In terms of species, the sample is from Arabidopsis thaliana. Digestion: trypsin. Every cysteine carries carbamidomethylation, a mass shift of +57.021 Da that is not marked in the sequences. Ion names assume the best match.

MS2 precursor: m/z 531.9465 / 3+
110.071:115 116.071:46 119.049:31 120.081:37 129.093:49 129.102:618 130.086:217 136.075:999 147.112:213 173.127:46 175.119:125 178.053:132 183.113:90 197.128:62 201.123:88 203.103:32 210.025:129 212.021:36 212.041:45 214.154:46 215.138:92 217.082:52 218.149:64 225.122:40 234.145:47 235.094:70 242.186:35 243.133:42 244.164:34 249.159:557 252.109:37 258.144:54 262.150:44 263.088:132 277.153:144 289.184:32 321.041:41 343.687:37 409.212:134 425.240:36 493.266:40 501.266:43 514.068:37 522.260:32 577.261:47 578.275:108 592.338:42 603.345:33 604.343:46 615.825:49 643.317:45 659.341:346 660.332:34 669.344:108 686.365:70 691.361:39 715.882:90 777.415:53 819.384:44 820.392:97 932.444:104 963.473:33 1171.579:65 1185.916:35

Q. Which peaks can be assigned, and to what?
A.
147.112	y1 +K
218.149	y2 +A
289.184	y3 +A
409.212	y7^2
932.444	y8 +D
615.825	y11^2 +GLK
659.341	y12^2 +S
715.882	y13^2 +L
277.153	b2 +YL
777.415	b7
129.102	y1-18
130.086	y1-17
201.123	y2-17
522.260	y9-17^2
249.159	a2
242.186	internal-LK
258.144	internal-LSG
136.075	Y immonium

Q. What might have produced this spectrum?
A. {"YLSGLKDERENAAK": 0.99}

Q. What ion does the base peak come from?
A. The peak at m/z 136.075 is the ion Y immonium, which here means the immonium ion of tyrosine.

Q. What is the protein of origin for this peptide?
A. 6-phosphogluconate dehydrogenase, decarboxylating 1, chloroplastic (PGD1, Q9SH69), residues 294 to 307 (not unique: other genes encoding it, 5).

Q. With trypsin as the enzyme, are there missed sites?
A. The peptide has 2, after K6 and R9.